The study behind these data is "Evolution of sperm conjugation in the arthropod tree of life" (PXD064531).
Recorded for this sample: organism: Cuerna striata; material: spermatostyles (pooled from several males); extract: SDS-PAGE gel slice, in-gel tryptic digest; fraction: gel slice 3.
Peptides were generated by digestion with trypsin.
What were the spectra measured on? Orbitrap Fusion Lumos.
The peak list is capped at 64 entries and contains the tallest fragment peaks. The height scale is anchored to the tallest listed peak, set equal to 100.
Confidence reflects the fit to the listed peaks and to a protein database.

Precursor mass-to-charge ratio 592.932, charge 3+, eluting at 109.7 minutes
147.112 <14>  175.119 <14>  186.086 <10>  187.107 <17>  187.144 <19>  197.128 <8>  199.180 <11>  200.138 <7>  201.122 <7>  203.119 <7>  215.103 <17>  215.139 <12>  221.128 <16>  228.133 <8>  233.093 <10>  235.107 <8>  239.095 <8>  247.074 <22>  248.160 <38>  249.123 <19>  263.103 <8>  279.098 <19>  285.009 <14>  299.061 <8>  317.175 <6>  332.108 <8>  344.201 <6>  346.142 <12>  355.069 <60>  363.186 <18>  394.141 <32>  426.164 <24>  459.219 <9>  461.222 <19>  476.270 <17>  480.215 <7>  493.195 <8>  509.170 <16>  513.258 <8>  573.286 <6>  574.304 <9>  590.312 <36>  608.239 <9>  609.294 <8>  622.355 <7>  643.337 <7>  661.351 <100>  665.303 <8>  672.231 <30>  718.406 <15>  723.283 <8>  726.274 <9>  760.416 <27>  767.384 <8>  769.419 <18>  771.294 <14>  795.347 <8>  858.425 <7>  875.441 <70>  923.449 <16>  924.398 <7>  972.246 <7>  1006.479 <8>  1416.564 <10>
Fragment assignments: 147.112 [y1+], 186.086 [internal AN], 187.107 [internal DV-CO], 200.138 [internal NL-CO], 215.103 [internal DV], 228.133 [internal NL], 235.107 [internal DF-CO], 247.074 [internal MD], 248.160 [y2+], 263.103 [internal DF], 279.098 [b2+], 346.142 [internal MDV], 363.186 [y3+], 394.141 [internal DFM], 426.164 [b3+], 476.270 [y4+], 509.170 [internal DFMD], 573.286 [y5-NH3+], 590.312 [y5+], 643.337 [y6-H2O+], 661.351 [y6+], 672.231 [b5+], 760.416 [y7+], 771.294 [b6+], 858.425 [y8-NH3+], 875.441 [y8+], 1006.479 [y9+]
Peptide matches:
1) YDFMDVMDVANLDTK (99%)
Chemical formula: C77H117N17O27S2
Intensity explained: 58%
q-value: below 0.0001
Protein match: Uncharacterized protein (g.34836, A0A1B6EXP5)
Location: 35-49
Neutral mass: 1775.774 Da